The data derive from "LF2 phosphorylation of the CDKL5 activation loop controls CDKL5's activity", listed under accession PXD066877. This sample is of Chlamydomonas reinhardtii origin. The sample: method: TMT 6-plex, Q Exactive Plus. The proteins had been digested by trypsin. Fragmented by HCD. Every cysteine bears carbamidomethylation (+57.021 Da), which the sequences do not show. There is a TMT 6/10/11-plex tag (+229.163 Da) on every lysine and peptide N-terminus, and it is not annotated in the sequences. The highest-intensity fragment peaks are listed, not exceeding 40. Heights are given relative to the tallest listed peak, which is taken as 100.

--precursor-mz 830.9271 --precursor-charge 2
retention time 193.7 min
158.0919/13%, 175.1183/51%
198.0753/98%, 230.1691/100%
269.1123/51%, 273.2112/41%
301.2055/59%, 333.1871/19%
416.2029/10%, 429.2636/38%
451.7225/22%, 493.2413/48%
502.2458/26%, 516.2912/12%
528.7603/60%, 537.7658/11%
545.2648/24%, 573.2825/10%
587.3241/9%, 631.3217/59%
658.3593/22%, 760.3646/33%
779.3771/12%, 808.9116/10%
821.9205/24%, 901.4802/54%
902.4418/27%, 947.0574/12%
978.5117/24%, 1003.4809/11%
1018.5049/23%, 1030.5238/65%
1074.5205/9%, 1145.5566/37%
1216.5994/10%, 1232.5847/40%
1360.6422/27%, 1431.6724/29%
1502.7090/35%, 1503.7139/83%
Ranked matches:
1. AQSDEAATAAAAAAGR, 99%
PTMs: only the fixed ones
Elemental formula: C64[13C]4H114N21[15N]O26
Calculated monoisotopic mass: 1659.8379 Da
Precursor error: +1.0 ppm
Intensity explained: 56%
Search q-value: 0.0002
Protein: Uncharacterized protein (CHLRE_18g749797v5, A0A2K3CNK3)
Organism: Chlamydomonas reinhardtii
Interpreted peaks:
y1-NH3	158.09
y1	175.12
cleaved tag	230.17
a1	273.21
b1	301.21
b2	429.26
b3	516.29
y13++	573.28
y7	587.32
b4	631.32
y8	658.36
b5	760.36
precursor-H2O++	821.92
y11	901.48
b7	902.44
b8	1003.48
y12	1030.52
b9	1074.52
b10	1145.56
b11	1216.60
y14	1232.58
y15	1360.64